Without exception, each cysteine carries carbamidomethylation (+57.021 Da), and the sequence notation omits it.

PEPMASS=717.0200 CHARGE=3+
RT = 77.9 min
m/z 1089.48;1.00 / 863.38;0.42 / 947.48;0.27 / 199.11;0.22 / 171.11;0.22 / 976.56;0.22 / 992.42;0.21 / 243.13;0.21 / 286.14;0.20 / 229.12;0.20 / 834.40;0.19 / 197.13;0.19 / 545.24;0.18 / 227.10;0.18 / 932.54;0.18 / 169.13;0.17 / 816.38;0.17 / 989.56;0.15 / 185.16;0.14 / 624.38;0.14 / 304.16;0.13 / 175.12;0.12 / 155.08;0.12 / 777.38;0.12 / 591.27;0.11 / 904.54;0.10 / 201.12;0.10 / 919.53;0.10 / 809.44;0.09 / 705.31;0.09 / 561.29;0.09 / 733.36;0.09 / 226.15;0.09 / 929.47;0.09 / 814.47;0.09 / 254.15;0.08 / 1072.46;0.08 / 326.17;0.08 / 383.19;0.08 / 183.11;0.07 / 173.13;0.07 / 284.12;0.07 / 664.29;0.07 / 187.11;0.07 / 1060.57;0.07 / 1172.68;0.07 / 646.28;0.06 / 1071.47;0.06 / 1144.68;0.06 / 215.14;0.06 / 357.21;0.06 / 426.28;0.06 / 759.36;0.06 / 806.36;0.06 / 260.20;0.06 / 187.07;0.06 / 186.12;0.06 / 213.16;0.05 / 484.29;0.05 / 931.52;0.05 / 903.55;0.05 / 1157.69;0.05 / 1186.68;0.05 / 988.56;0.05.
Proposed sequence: AVGKDDFTLIPEGTNGTEER
Estimated confidence: very strong
Modifications: none; Molecular formula: C91H145N25O35; Mass error: +2.2 ppm; Intensity explained: 54%; Cleavages seen: 12 of 19; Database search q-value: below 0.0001; Observed mass: 2148.038 Da
What each peak is:
175.12: y1 +R
304.16: y2 +E
591.27: y5 +GTE
705.31: y6 +N
806.36: y7 +T
863.38: y8 +G
992.42: y9 +E
1089.48: y10 +P
545.24: y10^2
171.11: b2 +AV
733.36: b7
834.40: b8 +T
947.48: b9 +L
1060.57: b10 +I
1071.47: y10-H2O
1072.46: y10-NH3
816.38: b8-H2O
929.47: b9-H2O
186.12: int. GK
187.07: int. EG
197.13: int. TL-H2O
199.11: int. PE-CO
215.14: int. TL
227.10: int. PE
284.12: int. PEG

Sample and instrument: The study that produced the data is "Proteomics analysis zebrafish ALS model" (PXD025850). This sample is of Danio rerio origin. The sample: material: whole larvae; time: 6 days post fertilization. Enzymatic digestion was performed using trypsin. Instrument used: Q Exactive.